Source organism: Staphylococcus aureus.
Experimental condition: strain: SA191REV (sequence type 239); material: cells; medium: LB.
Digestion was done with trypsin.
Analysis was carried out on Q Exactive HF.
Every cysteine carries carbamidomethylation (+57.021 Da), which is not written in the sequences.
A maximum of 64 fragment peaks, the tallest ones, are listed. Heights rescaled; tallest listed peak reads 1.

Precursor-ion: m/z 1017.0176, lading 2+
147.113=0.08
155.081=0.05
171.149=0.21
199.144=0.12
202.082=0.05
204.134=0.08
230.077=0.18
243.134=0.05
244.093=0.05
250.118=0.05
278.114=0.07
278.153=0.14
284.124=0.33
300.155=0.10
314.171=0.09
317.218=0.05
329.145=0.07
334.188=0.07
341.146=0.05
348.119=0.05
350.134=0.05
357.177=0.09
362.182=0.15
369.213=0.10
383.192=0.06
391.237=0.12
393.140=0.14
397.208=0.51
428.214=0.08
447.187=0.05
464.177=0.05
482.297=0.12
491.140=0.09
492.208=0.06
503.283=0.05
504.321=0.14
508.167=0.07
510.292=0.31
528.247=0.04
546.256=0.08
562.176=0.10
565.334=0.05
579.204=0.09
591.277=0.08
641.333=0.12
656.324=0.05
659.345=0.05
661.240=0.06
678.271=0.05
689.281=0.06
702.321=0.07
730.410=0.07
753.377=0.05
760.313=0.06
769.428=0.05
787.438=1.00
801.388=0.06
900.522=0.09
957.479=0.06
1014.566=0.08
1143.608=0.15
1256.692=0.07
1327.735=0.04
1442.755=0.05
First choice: VVDNYDAIENIPGELIMK
Certainty: 0.99
PTMs: none
Error: +1.0 ppm
Intensity explained: 67%
Backbone bonds with an ion: 14 of 17
Annotated peaks:
| m/z | ion |
|---|---|
| 147.113 | y1 |
| 278.153 | y2 |
| 391.237 | y3 |
| 504.321 | y4 |
| 787.438 | y7 |
| 900.522 | y8 |
| 1014.566 | y9 |
| 1143.608 | y10 |
| 1256.692 | y11 |
| 1327.735 | y12 |
| 1442.755 | y13 |
| 199.144 | b2 |
| 314.171 | b3 |
| 428.214 | b4 |
| 591.277 | b5 |
| 769.428 | y7-H2O |
| 689.281 | b6-NH3 |
| 760.313 | b7-NH3 |
| 171.149 | a2 |
| 284.124 | internal PGE |
| 300.155 | internal DAI |
| 329.145 | internal VDN |
| 350.134 | internal YDA |
| 357.177 | internal IEN |
| 393.140 | internal DNY |
| 397.208 | internal IPGE |
| 464.177 | internal NYDA |
| 492.208 | internal VDNY |
| 508.167 | internal DNYD |
| 510.292 | internal PGELI |
| 641.333 | internal PGELIM |